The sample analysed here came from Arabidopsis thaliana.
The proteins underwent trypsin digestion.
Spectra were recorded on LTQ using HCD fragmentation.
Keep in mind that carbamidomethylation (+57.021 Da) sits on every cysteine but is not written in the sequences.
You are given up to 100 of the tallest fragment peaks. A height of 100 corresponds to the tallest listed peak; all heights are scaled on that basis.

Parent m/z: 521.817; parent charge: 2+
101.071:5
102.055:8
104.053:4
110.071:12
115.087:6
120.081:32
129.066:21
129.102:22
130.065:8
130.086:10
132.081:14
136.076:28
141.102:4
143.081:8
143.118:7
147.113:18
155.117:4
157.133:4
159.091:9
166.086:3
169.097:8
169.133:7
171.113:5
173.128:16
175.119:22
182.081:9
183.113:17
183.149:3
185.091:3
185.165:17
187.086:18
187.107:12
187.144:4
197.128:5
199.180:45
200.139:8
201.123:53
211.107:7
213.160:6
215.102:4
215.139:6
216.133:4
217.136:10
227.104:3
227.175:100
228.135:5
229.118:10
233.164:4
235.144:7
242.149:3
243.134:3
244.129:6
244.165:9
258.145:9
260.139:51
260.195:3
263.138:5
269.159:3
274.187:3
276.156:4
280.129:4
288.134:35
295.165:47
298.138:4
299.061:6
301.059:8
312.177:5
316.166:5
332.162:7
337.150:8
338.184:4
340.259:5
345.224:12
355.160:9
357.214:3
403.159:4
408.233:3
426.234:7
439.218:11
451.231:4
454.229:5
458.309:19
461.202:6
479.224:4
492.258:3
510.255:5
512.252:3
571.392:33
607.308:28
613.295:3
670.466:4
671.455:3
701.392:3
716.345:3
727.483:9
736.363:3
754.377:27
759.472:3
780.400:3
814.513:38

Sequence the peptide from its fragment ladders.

Precursor (2+) at m/z 521.817: neutral mass 1041.619 Da.

From the C-terminus, the y series, with water plus one proton (19.018) as its origin:
y1 175.119: +156.101 = R
y2 274.187: +99.068 = V
y3 345.224: +71.037 = A
y4 458.309: +113.085 = L/I
y5 571.392: +113.083 = L/I
y6 670.466: +99.074 = V
y7 727.483: +57.017 = G
y8 814.513: +87.030 = S
The last y ion falls 228.11 short of MH+, which corresponds to maybe D + L/I, or E + V; order not shown

Result: [228.11 Da]SGVLLAVR, incomplete where a mass is shown. L stands for leucine or isoleucine, which have the same mass.

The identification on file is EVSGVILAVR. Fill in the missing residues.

228.11 = EV (calculated 228.111)
Calculated mass 1041.618 Da; observed 1041.619 Da.

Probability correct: 99%
Fragment ions: 102.055 is a1, 175.119 is y1, 201.123 is a2, 211.107 is b2-H2O, 229.118 is b2, 244.129 is int VSG, 274.187 is y2, 298.138 is b3-H2O, 345.224 is y3, 355.160 is b4-H2O, 357.214 is int SGVI, 454.229 is b5-H2O, 458.309 is y4, 571.392 is y5, 670.466 is y6, 727.483 is y7, 814.513 is y8